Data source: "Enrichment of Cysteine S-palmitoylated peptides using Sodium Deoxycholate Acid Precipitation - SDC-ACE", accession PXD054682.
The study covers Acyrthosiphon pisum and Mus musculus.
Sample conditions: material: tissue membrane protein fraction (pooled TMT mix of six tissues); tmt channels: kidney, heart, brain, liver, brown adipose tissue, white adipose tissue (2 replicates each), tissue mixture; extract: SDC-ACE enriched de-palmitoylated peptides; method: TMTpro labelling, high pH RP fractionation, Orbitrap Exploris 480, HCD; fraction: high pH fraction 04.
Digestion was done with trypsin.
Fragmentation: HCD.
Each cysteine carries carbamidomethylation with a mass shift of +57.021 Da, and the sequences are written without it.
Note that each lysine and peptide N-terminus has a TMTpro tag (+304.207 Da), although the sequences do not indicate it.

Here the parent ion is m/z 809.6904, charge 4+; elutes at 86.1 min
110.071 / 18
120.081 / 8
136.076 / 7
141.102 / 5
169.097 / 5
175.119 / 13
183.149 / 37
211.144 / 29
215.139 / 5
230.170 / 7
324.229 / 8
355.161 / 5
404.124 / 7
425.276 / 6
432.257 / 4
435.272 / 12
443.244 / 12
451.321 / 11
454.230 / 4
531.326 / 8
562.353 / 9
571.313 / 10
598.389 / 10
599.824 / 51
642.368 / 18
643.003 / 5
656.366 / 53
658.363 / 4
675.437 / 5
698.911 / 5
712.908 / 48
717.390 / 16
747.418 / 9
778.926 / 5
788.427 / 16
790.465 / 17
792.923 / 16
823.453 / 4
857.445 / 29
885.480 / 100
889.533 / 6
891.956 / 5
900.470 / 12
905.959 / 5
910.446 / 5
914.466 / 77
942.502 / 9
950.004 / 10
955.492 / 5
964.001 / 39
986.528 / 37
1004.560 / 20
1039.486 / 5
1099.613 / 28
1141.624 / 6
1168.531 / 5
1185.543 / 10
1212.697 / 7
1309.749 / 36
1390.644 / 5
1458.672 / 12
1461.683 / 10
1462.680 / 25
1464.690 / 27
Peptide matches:
  GTVIDVDHGIICENVPIITPAGEVVASR: very strong
Formula: C135[13C]7H236N36[15N]2O45S
Intensity explained: 77%
Bond coverage: 22 of 27
From protein: ATP-binding cassette sub-family D member 2 (Abcd2, Q61285)
Protein positions: 470-497
Species: Mus musculus
Neutral mass: 3234.732 Da
Order taken from the database: G1-V3, G22-E23, V25-S27
Fragment ions: imm. H (110.071), PA-CO internal (141.102), PA internal (169.097), y1 (175.119), PI-CO internal (183.149), PI internal (211.144), IT internal (215.139), PII internal (324.229), PAGE internal (355.161), CEN internal (404.124), PIIT internal (425.276), y4 (432.257), y9++ (443.244), PAGEV internal (454.230), y5 (531.326), b3 (562.353), b8++ (571.313), b9++ (599.824), b10++ (656.366), b4 (675.437), b11++ (712.908), y7 (717.390), y8 (788.427), b5 (790.465), b12++ (792.923), b13++ (857.445), y9 (885.480), b6 (889.533), b14-NH3++ (905.959), b14++ (914.466), b15-NH3++ (955.492), b15++ (964.001), y10 (986.528), b7 (1004.560), y11 (1099.613), b8 (1141.624), y12 (1212.697), y13 (1309.749)
Looks chimeric with: FEELCSDLFR (2+), giving y3 (435.272), b4 (823.453), y7 (910.446), y8 (1039.486), y9 (1168.531), b7 (1185.543)